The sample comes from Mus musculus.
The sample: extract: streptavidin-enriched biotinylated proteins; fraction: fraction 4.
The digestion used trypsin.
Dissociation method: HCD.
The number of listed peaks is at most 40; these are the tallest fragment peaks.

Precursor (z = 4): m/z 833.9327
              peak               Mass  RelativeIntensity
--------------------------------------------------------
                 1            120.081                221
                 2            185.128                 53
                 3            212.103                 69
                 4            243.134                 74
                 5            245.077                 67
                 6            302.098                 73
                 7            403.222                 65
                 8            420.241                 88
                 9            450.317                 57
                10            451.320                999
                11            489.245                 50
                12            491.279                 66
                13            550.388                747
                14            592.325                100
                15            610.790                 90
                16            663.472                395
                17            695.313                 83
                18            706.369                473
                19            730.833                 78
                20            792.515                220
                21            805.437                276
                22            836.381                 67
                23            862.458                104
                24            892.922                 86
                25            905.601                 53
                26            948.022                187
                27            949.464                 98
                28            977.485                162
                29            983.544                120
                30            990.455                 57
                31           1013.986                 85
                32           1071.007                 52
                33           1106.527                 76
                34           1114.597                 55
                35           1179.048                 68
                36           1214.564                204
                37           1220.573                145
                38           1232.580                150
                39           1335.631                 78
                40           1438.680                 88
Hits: {"[TMTpro]-DATNVGDEGGFAPNILENSEALELVK[TMTpro] with a sodium ion in place of a proton (+21.982 Da) (unlocalised)": "good, 90%"}
From protein: Gamma-enolase (Eno2, P17183)
Protein positions: 203-228
Observed mass: 3331.702 Da
Peaks accounted for: 120.081 [immonium F]; 185.128 [AL internal]; 212.103 [PN internal]; 243.134 [LE internal]; 245.077 [DE internal]; 302.098 [GDE internal]; 420.241 [b1]; 451.320 [y1]; 491.279 [b2]; 550.388 [y2]; 592.325 [b3]; 663.472 [y3]; 706.369 [b4]; 792.515 [y4]; 805.437 [b5]; 862.458 [b6]; 905.601 [y5]; 948.022 [y14^2]; 977.485 [b7]; 983.544 [y15^2]; 1106.527 [b8]; 1220.573 [b10]; 1438.680 [b12]